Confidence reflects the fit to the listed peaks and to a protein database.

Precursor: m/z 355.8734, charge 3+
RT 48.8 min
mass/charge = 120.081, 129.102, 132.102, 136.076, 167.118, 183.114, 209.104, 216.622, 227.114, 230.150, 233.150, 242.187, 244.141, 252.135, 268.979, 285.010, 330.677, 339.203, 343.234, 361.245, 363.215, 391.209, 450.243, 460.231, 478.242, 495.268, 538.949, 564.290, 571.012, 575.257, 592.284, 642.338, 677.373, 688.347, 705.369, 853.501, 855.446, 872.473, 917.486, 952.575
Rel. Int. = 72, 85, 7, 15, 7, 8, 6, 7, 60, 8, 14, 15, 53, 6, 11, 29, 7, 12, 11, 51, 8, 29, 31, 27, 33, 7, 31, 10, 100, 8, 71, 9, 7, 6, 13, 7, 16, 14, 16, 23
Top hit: SRFSNIKTL [confident]
Elemental formula: C47H80N14O14; Theoretical neutral mass: 1064.5978 Da; Matched intensity: 58%; Backbone bonds with an ion: 7 of 8; From protein: 5'-3' exoribonuclease 1 (XRN1, Q8IZH2); Location: 841-849; Taxon: Homo sapiens; Measured neutral mass: 1064.598 Da
Peak assignments: 120.081 immonium F | 592.284 b5 | 227.114 b2-NH3 | 244.141 b2 | 361.245 y3 | 478.242 b4 | 450.243 a4 | 391.209 b3 | 460.231 b4-H2O | 917.486 b8-NH3 | 242.187 int(IK) | 233.150 y2 | 705.369 b6 | 343.234 y3-H2O | 564.290 a5 | 363.215 a3 | 575.257 b5-NH3 | 230.150 int(KT) | 132.102 y1 | 677.373 a6 | 688.347 b6-NH3

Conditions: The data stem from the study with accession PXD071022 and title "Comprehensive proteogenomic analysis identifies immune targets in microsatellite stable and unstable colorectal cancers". Taxon: Homo sapiens. Experimental condition: material: primary tumor tissue (colon); clinical group: colorectal adenocarcinoma; extract: HLA class I peptides (W6/32 immunoprecipitation). Peptides analyzed as is, no protease digest. MS used: Orbitrap Ascend.